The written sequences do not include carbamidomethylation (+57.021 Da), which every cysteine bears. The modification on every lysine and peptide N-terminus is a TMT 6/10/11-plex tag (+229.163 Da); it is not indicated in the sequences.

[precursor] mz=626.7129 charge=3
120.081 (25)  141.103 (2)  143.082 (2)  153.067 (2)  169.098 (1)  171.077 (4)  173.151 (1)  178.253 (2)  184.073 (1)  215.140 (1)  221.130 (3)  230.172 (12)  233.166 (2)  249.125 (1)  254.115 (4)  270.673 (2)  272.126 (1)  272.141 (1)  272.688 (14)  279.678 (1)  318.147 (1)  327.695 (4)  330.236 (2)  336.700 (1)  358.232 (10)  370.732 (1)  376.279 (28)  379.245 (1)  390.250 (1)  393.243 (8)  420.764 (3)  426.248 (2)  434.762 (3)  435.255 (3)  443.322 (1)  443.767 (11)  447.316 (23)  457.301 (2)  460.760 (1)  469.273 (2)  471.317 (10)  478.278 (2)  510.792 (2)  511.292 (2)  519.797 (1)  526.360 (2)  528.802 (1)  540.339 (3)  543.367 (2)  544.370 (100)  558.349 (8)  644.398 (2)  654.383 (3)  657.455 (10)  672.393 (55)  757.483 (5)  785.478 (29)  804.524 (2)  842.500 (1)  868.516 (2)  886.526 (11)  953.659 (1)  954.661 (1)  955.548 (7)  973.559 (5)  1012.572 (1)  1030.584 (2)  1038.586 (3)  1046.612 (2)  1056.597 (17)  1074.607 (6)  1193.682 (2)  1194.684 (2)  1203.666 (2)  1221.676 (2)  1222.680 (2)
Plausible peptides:
1. QLSNLTSTFIPAK	firm
Modified residues: only the fixed ones
Elemental formula: C80[13C]8H146N18[15N]2O24
Calculated mass: 1877.1028 Da
Precursor mass error: +7.5 ppm
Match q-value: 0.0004
Source protein: AAA ATPase (Dhaf_0648, B8FVS7)
Species: Desulfitobacterium hafniense
Order taken from the database: none
Peak labels:
y(1) 376.279
y(2) 447.316
y(3) 544.370
y(3) 2+ 272.688
y(4) 657.455
y(5) 804.524
b(1) 358.232
b(2) 471.317
b(3) 558.349
b(4) 672.393
b(5) 785.478
b(6) 886.526
b(7) 973.559
b(8) 1074.607
b(9) 1221.676
y(3)-H2O 526.360
b(3)-H2O 540.339
b(4)-H2O 654.383
b(6)-H2O 868.516
b(7)-H2O 955.548
b(8)-H2O 1056.597
b(9)-H2O 1203.666
a(1) 330.236
a(2) 443.322
a(4) 644.398
a(5) 757.483
a(8) 1046.612
a(9) 1193.682
int PA-CO 141.103
int PA 169.098
int LT 215.140
int TF-CO 221.130
int TF 249.125
imm(F) 120.081
tag ion 230.172
a(9) M+1 1194.684
b(9) M+1 1222.680

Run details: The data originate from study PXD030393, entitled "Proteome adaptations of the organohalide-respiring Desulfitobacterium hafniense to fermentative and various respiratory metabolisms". Sample source (organism): Desulfitobacterium hafniense DCB-2. Sample conditions: strain: DCB-2; material: cells; extract: OFF-Gel peptide fraction; fraction: 12. Cleaved with trypsin. Acquired on Orbitrap Fusion Lumos with HCD.